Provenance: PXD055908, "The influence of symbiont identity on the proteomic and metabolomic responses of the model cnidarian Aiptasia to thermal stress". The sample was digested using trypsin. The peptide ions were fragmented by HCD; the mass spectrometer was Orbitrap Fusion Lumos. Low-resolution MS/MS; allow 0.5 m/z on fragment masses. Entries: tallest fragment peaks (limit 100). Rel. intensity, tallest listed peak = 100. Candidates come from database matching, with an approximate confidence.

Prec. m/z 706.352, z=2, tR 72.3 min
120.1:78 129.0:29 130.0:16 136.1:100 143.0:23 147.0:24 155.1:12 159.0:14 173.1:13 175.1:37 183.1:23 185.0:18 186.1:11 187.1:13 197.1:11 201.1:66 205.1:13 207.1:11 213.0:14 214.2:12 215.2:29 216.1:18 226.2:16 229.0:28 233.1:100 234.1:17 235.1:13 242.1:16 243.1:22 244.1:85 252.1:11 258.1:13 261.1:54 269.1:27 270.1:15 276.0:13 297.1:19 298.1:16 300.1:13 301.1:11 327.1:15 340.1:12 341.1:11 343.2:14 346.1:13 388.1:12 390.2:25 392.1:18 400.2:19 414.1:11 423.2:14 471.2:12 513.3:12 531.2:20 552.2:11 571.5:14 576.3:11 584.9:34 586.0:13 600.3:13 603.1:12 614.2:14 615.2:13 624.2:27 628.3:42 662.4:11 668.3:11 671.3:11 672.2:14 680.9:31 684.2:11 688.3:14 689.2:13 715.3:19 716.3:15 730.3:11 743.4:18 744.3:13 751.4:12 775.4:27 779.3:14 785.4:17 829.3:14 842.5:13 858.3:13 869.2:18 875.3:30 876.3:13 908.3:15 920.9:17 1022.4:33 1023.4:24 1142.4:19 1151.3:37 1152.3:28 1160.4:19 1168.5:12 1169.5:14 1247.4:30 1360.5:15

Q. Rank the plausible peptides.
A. FLEFC(+57.02)DSIGVPK
Probability: 99%

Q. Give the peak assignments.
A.
* 233.1 = a2+
* 244.1 = y2+
* 261.1 = b2+
* 1151.3 = y10+
* 1022.4 = y9+
* 875.3 = y8+
* 129.0 = y1-H2O+
* 1152.3 = y10+ M+1
* 390.2 = b3+
* 1023.4 = y9+ M+1
* 147.0 = y1+
* 243.1 = b2-H2O+
* 715.3 = y7+
* 400.2 = y4+
* 343.2 = y3+
* 876.3 = y8+ M+1
* 600.3 = y6+
* 858.3 = y8-NH3+
* 513.3 = y5+
* 1168.5 = b10+
* 576.3 = y10++

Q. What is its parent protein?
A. Transgelin (A0A913WXJ1), residues 91 to 102 (shared; other genes: 1).

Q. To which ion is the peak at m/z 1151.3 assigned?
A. What appears at m/z 1151.3 is y10+, namely the last 10 residues (EFCDSIGVPK), charge 1+.

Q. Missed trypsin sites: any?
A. Missed cleavages: none.